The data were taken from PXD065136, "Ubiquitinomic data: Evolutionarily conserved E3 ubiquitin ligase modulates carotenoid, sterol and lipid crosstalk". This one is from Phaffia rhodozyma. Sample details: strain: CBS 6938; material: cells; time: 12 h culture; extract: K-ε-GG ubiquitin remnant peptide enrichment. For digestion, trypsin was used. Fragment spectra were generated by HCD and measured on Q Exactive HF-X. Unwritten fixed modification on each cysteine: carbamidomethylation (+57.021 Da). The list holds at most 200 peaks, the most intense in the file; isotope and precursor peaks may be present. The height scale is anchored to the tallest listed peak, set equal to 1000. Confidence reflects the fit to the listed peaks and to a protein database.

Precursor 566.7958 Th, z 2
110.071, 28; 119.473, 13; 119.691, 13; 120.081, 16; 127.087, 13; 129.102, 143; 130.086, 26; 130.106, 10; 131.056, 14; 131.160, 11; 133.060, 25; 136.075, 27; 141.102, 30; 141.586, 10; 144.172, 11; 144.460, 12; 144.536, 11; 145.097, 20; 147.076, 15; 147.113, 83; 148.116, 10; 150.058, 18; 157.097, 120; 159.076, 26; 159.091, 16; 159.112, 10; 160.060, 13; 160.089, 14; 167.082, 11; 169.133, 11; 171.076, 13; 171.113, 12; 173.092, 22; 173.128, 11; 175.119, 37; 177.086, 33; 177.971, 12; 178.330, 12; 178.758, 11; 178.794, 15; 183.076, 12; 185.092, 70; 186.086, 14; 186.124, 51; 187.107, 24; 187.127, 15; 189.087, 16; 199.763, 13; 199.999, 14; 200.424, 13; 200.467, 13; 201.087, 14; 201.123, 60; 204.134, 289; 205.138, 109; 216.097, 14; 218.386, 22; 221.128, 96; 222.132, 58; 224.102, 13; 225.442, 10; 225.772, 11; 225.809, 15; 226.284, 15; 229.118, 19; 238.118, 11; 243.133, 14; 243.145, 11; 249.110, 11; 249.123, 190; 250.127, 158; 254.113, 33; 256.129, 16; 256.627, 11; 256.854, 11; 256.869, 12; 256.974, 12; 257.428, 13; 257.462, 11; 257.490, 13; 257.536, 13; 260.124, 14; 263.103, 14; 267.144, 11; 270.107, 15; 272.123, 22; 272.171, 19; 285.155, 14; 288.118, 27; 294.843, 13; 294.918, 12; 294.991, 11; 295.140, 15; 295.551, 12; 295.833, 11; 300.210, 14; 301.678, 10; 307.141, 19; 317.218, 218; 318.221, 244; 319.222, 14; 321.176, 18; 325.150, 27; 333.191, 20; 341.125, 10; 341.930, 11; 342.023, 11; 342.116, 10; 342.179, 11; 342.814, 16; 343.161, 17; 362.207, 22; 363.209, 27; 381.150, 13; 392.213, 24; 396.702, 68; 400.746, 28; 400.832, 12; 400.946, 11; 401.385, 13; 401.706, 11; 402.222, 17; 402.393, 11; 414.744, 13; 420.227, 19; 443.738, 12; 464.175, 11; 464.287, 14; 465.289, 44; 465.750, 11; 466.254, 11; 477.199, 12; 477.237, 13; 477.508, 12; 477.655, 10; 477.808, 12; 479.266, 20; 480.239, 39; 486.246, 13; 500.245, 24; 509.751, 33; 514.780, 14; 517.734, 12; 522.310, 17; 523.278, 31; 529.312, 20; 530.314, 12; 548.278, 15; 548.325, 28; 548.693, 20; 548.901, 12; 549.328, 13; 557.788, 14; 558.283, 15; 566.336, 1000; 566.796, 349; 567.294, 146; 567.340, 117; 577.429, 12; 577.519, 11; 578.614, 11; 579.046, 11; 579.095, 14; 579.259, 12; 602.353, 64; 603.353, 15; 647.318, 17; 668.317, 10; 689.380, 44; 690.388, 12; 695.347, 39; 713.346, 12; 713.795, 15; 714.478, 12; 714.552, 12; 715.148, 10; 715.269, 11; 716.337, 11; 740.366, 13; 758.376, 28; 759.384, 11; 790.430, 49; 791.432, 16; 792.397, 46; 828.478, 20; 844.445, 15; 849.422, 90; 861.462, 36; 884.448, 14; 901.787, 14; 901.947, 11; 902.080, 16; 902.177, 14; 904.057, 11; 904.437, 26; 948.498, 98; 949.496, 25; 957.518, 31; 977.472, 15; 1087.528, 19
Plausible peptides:
1. SPSATSPLASSK 0.99
PTMs: none
Elemental formula: C47H81N13O19
Calculated mass: 1131.5772 Da
Error: -0.1 ppm
Matched intensity: 24%
Bond coverage: 9 of 11
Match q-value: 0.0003
Protein: Uncharacterized protein (A0A0F7SEP5)
Location: 9-20
Stretches of unproven order: P7-L8
Interpreted peaks: 566.796 [precursor++]; 567.294 [precursor++ isotope]; 129.102 [y1-H2O+]; 157.097 [a2+]; 948.498 [y10+]; 147.113 [y1+]; 185.092 [b2+]; 602.353 [y6+]; 790.430 [y8+]; 689.380 [y7+]; 861.462 [y9+]; 254.113 [b3-H2O+]; 523.278 [y11++]; 325.150 [b4-H2O+]; 130.086 [y1-NH3+]; 949.496 [y10+ isotope]; 392.213 [y4+]; 272.123 [b3+]; 321.176 [y3+]; 343.161 [b4+]; 791.432 [y8+ isotope]; 256.129 [PSA internal]; 603.353 [y6+ isotope]; 844.445 [y9-NH3+]; 558.283 [precursor-NH3++]; 260.124 [SAT internal]; 557.788 [precursor-H2O++]; 690.388 [y7+ isotope]; 238.118 [PSA-H2O internal]; 465.750 [y10-H2O++]; 466.254 [y10-H2O++ isotope]; 167.082 [b2-H2O+]; 301.678 [y6++]; 148.116 [y1+ isotope]; 130.106 [y1-H2O+ isotope]